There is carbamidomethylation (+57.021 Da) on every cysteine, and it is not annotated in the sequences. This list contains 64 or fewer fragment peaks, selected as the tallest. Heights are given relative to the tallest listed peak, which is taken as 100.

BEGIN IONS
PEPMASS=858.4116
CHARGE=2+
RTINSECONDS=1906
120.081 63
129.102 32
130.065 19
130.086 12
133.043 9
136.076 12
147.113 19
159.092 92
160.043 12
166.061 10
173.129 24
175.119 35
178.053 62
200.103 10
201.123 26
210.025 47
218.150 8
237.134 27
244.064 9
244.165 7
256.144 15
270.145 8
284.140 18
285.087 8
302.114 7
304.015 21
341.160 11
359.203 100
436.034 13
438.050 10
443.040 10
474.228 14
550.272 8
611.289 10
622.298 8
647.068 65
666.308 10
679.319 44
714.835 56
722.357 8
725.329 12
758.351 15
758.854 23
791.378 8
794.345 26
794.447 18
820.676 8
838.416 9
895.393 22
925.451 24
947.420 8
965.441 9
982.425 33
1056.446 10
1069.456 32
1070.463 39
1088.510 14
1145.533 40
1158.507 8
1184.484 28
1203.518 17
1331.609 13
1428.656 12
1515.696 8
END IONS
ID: SLSPWGYSINHDPSR (firm)
PTMs: none | Elemental formula: C76H110N22O24 | Monoisotopic mass: 1714.8063 Da | Bonds covered: 12 of 14 | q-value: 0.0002 | Precursor neutral mass: 1714.809 Da | Residues whose order the peaks leave open: S1-L2, P13-S14
Marked peaks: 175.119: y(1) +R, 359.203: y(3) +PS, 474.228: y(4) +D, 611.289: y(5) +H, 725.329: y(6) +N, 838.416: y(7) +I, 925.451: y(8) +S, 1088.510: y(9) +Y, 1145.533: y(10) +G, 1331.609: y(11) +W, 666.308: y(11)++, 1428.656: y(12) +P, 714.835: y(12)++, 1515.696: y(13) +S, 758.351: y(13)++, 201.123: b(2) +SL, 791.378: b(7), 270.145: b(3)-H2O, 173.129: a(2), 256.144: int. PW-CO, 284.140: int. PW, 341.160: int. PWG, 136.076: immonium Y, 159.092: immonium W, 758.854: y(13)++ iso1
Looks chimeric with: NGAGLHTASSCFWDSSTDGSCTVR (3+), giving 550.272: b(6), 622.298: y(5), 679.319: y(6), 722.357: b(8), 794.345: y(7), 895.393: y(8), 982.425: y(9), 1056.446: b(11), 1069.456: y(10), 1184.484: y(11), 1203.518: b(12)

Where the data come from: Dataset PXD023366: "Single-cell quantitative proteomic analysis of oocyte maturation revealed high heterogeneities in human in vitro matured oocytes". Organism(s): Homo sapiens. Experimental condition: material: oocyte (single cell); time: metaphase II; treatment: in vivo maturation. The protein sample was treated with trypsin for digestion. Spectra from Q Exactive HF, fragmentation method HCD.